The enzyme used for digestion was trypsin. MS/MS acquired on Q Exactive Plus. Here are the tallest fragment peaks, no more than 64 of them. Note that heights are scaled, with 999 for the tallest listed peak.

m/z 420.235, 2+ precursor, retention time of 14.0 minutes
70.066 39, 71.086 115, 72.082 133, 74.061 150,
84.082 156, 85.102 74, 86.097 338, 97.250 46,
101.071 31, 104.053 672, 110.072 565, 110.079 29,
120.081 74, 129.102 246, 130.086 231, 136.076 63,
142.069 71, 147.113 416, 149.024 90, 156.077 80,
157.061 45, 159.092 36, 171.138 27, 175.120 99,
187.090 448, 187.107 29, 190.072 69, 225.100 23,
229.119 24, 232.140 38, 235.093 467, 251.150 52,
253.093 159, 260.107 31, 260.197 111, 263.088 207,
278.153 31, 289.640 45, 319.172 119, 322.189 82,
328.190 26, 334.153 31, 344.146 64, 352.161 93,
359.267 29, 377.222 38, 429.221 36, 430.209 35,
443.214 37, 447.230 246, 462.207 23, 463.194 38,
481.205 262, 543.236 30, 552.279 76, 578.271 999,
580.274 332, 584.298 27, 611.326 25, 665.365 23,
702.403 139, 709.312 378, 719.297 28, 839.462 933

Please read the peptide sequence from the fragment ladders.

Precursor: m/z 420.235; charge: 2+; neutral mass: 838.455 Da.

y series, read from the C-terminus, starting from water plus a proton (19.018):
y1 147.113: +128.095 = K
y2 260.197: +113.084 = L/I
y3 359.267: +99.070 = V
y? 702.403: +343.136 = a gap, not read here
Gap from the last y ion to MH+: 137.06 = H

Start at 1.007 (a proton) and follow the b series from the N-terminus:
b2 253.093: +252.086 = perhaps D + H (order unknown)
b3 352.161: +99.068 = V
b4 481.205: +129.044 = E
b5 580.274: +99.069 = V
From: last b ion; to: whole peptide (MH+ - H2O); difference: 241.18 = perhaps K + L/I (order unknown)

From b 253.093, y 702.403 and the neutral mass: 115.03 = D

We match the spectrum to HDVEVLK, calculated mass 838.455 Da. The steps do not tell L from I, so the letters chosen there are not shown by the ladders.

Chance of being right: 0.99
Annotation:
- y1, 147.113
- y2, 260.197
- y3, 359.267
- y6, 702.403
- b2, 253.093
- b3, 352.161
- b4, 481.205
- b5, 580.274
- y1-H2O, 129.102
- y1-NH3, 130.086
- b3-H2O, 334.153
- b4-H2O, 463.194
- a2, 225.100
- a5, 552.279
- prec, 839.462
- int(DVE), 344.146
- int(DVEV), 443.214
- imm V, 72.082
- imm K-NH3, 84.082
- imm L/I, 86.097
- imm H, 110.072